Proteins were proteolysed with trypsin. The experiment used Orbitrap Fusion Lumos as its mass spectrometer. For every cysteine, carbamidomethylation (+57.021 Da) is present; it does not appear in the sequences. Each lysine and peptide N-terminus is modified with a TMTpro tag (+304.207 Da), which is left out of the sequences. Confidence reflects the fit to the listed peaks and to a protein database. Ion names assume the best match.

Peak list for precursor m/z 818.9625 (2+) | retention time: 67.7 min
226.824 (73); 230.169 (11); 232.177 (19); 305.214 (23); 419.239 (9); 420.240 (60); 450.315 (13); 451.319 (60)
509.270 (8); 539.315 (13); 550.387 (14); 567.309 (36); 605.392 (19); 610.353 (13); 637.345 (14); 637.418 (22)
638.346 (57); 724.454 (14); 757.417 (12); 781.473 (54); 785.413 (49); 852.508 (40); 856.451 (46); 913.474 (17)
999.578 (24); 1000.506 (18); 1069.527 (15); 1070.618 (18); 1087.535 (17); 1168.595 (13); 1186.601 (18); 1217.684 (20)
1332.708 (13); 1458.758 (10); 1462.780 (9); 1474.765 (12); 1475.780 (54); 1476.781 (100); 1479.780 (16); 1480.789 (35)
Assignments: 451.32 = y_1 | 550.39 = y_2 | 637.42 = y_3 | 724.45 = y_4 | 781.47 = y_5 | 852.51 = y_6 | 999.58 = y_7 | 1070.62 = y_8 | 1217.68 = y_9 | 420.24 = b_1 | 567.31 = b_2 | 638.35 = b_3 | 785.41 = b_4 | 856.45 = b_5 | 913.47 = b_6 | 1000.51 = b_7 | 1087.54 = b_8 | 1186.60 = b_9 | 1069.53 = b_8-H2O | 1168.60 = b_9-H2O | 539.32 = a_2 | 610.35 = a_3 | 757.42 = a_4 | 305.21 = tag ion
Best hit: DFAFAGSSVK, very strong
Modifications: only the fixed ones
Mass error: -0.8 ppm
Cleavages seen: 9 of 9
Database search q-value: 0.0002
Neutral mass: 1635.910 Da